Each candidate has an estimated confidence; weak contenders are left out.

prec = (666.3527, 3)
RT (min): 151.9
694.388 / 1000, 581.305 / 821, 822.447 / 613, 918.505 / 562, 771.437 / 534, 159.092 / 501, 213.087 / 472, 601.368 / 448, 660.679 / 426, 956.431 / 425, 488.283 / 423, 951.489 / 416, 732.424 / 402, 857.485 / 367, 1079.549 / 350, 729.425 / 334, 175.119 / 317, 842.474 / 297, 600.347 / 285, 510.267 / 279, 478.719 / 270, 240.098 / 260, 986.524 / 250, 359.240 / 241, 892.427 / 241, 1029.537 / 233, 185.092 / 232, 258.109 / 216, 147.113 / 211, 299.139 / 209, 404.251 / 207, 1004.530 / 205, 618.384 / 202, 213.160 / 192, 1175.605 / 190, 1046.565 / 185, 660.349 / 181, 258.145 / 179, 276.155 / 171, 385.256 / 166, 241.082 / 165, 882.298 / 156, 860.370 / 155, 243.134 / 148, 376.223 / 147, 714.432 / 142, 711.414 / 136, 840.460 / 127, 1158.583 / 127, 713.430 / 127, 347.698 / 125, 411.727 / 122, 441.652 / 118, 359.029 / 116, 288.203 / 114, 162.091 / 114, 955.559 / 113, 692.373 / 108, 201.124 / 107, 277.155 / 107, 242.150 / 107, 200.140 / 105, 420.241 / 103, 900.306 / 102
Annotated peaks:
* 147.113 = y1
* 159.092 = imm. W
* 240.098 = internal-QE-H2O
* 242.150 = internal-LQ
* 243.134 = internal-LE
* 258.109 = internal-QE
* 258.145 = y2-H2O
* 276.155 = y2
* 347.698 = b6^2
* 404.251 = y3
* 411.727 = b7^2
* 510.267 = b4
* 581.305 = b5
* 618.384 = y5
* 660.349 = precursor-H2O^3
* 660.679 = precursor-NH3^3
* 694.388 = b6
* 732.424 = y6
* 822.447 = b7
* 918.505 = y7
* 951.489 = b8
* 1029.537 = y8-NH3
* 1046.565 = y8
* 1079.549 = b9
* 1158.583 = y9-NH3
* 1175.605 = y9
Proposed sequence: [Gln->pyro-Glu]-QRLEALQEQWNTLKEK, probability 99%
PTMs: cyclisation to pyroglutamate on the N-terminus
Calculated mass: 1996.0378 Da
Error: -0.8 ppm
Matched intensity: 50%
Bonds covered: 11 of 15
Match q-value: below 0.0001
Protein's organism: Drosophila melanogaster
Neutral mass: 1996.036 Da

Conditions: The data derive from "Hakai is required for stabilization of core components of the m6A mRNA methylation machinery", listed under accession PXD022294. Sample: Drosophila melanogaster. Recorded for this sample: strain: S2R+; material: cells; genotype: control knockdown (lacZ dsRNA). The enzyme used for digestion was trypsin. Fragmentation: HCD; instrument: Q Exactive Plus.